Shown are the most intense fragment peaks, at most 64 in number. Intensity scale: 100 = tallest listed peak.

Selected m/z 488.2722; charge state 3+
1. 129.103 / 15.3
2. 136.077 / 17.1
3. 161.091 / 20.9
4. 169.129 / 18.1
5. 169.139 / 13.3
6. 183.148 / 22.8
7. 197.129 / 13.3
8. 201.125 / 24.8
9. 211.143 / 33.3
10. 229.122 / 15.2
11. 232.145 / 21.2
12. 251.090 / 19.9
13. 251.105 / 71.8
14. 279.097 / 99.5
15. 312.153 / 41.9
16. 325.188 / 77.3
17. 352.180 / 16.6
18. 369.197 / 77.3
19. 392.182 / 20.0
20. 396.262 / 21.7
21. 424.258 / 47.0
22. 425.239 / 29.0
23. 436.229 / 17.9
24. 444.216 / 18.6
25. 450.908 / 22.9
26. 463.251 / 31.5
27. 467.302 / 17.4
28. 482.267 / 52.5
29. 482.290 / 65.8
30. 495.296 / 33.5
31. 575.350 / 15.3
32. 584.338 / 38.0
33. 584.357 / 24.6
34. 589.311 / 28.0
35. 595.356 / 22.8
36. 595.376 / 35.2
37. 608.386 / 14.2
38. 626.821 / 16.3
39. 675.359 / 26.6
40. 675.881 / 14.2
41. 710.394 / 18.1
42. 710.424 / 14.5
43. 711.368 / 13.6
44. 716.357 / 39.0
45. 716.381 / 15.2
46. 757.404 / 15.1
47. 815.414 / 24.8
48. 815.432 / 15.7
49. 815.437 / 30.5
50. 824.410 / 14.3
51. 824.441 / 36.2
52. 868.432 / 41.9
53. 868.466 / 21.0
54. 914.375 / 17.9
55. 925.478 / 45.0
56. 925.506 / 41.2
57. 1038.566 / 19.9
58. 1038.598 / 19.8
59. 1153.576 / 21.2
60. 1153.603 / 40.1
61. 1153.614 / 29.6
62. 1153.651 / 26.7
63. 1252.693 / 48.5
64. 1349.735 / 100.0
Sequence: LPVDITNDLLHGR - almost certain
Mods: none
Calculated monoisotopic mass: 1461.7940 Da
Cleavages seen: 10 of 12
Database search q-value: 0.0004
Precursor neutral mass: 1461.795 Da
Stretches of unproven order: H11-R13
Peak labels: 369.197 -> y3; 482.290 -> y4; 595.376 -> y5; 710.394 -> y6; 824.441 -> y7; 925.478 -> y8; 463.251 -> y8²⁺; 1038.566 -> y9; 1153.603 -> y10; 1349.735 -> y12; 675.359 -> y12²⁺; 211.143 -> b2; 425.239 -> b4; 868.432 -> b8; 183.148 -> a2; 482.267 -> prec-H2O³⁺; 312.153 -> internal-PVD

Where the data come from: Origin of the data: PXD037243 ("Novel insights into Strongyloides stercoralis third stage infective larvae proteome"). Material from Strongyloides stercoralis was analysed. Experimental condition: material: infective third-stage larvae (iL3); time: 3 days agar plate culture; extract: RapiGest SF in TEAB lysate, tryptic digest. Digested with trypsin. Run on TripleTOF 5600.